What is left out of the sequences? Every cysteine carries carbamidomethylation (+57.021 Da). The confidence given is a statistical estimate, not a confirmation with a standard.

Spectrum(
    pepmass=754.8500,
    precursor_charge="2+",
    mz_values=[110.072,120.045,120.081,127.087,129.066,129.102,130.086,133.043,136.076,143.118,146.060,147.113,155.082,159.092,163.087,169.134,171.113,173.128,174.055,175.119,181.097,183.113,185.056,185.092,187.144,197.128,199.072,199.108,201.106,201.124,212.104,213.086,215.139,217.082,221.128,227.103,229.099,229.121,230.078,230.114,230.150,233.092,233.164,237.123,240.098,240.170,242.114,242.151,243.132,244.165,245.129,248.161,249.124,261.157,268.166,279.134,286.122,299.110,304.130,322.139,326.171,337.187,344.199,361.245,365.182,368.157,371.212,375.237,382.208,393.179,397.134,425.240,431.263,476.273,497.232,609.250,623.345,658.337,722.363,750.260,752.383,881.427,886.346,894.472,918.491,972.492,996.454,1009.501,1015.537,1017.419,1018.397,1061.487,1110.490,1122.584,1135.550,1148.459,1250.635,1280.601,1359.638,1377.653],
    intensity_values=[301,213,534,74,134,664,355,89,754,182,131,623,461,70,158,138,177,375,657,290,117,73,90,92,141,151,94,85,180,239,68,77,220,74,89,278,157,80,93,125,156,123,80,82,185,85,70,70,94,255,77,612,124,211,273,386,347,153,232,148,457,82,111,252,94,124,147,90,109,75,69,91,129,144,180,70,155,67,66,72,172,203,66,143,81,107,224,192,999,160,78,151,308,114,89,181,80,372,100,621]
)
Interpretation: MPGLNDEEFDITK
Confidence: 99%
Could also be: -
Formula: C65H101N15O24S
Calculated monoisotopic mass: 1507.6865 Da
Error: -0.7 ppm
Matched intensity: 35%
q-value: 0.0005
Neutral mass: 1507.685 Da
Order not shown by the fragments: none
Ions assigned:
120.081 immonium F
129.102 y1-H2O
130.086 y1-NH3
147.113 y1
201.106 a2
229.099 b2
230.150 y2-H2O
248.161 y2
268.166 internal PGL
286.122 b3
361.245 y3
382.208 internal PGLN
476.273 y4
497.232 internal PGLND
623.345 y5
752.383 y6
881.427 y7
996.454 y8
1110.490 y9
1148.459 b10
1280.601 y11
1359.638 y12-H2O
1377.653 y12

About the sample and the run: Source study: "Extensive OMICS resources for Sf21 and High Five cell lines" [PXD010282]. Species in the dataset: Spodoptera frugiperda and Trichoplusia ni. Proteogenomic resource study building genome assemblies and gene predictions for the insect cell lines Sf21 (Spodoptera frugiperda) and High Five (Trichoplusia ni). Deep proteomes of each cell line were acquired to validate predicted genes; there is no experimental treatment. Recorded for this sample: strain: Sf21; material: cells; extract: tryptic peptides, high pH reversed-phase prefractionated; method: MaxQuant Andromeda peak list, HCD FTMS. The enzyme used for digestion was trypsin. Charge deconvolution was applied to those fragments whose charge was readable.